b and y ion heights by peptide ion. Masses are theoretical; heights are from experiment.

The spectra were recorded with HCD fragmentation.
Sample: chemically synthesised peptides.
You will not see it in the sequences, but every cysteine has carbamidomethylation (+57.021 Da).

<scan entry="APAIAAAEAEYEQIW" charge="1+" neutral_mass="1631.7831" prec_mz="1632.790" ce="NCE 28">
<mzs>695.372 895.452 495.293 766.409 1315.616 1187.558 424.255 1058.515 566.330 353.218 1428.701 169.097 240.134 446.240 205.097 575.282 938.425</mzs>
<intensities>100 91 65 63 53 51 50 47 46 36 34 9 9 3 2 2 2</intensities>
<ann>"b8" "b10" "b6" "b9" "b13" "b12" "b5" "b11" "b7" "b4" "b14" "b2" "b3" "y3" "y1" "y4" "y7"</ann>
</scan>

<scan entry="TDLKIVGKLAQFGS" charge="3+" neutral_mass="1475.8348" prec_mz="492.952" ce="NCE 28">
<mzs>106.050 163.071 217.082 670.413 584.358 571.345 310.140 458.261 657.893 330.166 686.403 630.887 727.435 520.329 807.436 484.811 428.269 438.198 574.345 688.401 855.530 906.504 335.710 968.614 1019.588 1039.651 509.235</mzs>
<intensities>100 79 60 59 56 52 24 23 21 20 19 16 15 13 12 11 5 5 5 5 5 5 4 3 3 3 1</intensities>
<ann>"y1" "y2" "b2" "b6" "b11^2+" "b5" "y3" "b4" "b12^2+" "b3" "b13^2+" "y12^2+" "b7" "b10^2+" "y8" "b9^2+" "b8^2+" "y4" "y11^2+" "y13^2+" "b8" "y9" "b6^2+" "b9" "y10" "b10" "y5"</ann>
</scan>

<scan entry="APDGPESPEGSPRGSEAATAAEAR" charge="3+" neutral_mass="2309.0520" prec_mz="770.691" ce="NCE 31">
<mzs>828.900 1013.975 1071.488 872.416 985.464 715.853 284.124 169.097 341.146 643.826 246.156 936.938 175.119 760.395 780.374 567.241 654.273 1033.491 517.273 811.358 345.182 446.236 618.321 687.342 689.358 880.368 1120.015 897.400 968.438 976.469</mzs>
<intensities>100 61 54 50 42 29 17 13 12 12 11 10 8 7 6 5 5 4 3 3 2 2 2 2 2 2 2 1 1 1</intensities>
<ann>"y17^2+" "y21^2+" "y22^2+" "y18^2+" "y20^2+" "y15^2+" "b3" "b2" "b4" "y13^2+" "y2" "y19^2+" "y1" "y8" "y16^2+" "b6" "b7" "y11" "y5" "b17^2+" "y7^2+" "y4" "y6" "y14^2+" "y7" "b9" "y23^2+" "b19^2+" "b21^2+" "y10"</ann>
</scan>